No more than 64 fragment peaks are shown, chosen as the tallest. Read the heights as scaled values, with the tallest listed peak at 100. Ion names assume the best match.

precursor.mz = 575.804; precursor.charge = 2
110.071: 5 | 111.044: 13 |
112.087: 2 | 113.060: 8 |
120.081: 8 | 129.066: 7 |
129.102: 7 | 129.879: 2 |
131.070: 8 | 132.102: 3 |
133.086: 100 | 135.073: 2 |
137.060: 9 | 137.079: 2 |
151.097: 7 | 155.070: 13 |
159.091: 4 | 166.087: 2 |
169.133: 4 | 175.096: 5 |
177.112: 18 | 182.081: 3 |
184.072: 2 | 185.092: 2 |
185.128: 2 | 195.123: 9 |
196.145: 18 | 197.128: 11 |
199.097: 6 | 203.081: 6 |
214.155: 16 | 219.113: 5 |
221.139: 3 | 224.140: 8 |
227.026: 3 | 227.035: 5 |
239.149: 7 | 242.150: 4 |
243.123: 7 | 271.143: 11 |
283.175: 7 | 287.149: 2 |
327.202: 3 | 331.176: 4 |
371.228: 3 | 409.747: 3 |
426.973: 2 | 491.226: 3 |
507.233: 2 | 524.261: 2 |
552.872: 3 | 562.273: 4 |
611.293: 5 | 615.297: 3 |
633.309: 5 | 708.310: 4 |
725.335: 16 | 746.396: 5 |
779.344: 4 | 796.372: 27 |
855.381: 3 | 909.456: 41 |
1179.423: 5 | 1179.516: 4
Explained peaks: 182.081 is y(1) +Y | 524.261 is y(3) +WR | 611.293 is y(4) +S | 725.335 is y(5) +N | 796.372 is y(6) +A | 909.456 is y(7) +L | 242.150 is b(2) +QI | 507.233 is y(3)-NH3 | 708.310 is y(5)-NH3 | 779.344 is y(6)-NH3 | 224.140 is b(2)-H2O | 214.155 is a(2) | 112.087 is imm. R-NH3 | 159.091 is imm. W
Proposed sequence: QILANSWRY (99%)
Modifications: none; Formula: C53H79N15O14; Calculated monoisotopic mass: 1149.5931 Da; Share of listed intensity explained: 27%; Cleavages seen: 6 of 8; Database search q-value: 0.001; Measured neutral mass: 1149.593 Da

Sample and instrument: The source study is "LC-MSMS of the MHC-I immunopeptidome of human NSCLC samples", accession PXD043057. Taxonomy: Homo sapiens. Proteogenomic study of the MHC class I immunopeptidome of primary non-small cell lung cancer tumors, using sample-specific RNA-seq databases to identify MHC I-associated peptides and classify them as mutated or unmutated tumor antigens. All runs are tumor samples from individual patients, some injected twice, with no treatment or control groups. The sample: material: lung tumor tissue; clinical group: non-small cell lung carcinoma; extract: MHC class I immunoprecipitation (W6/32), eluted peptides. Digestion protocol: none (no protease). The mass spectrometer used for acquisition was orbitrap.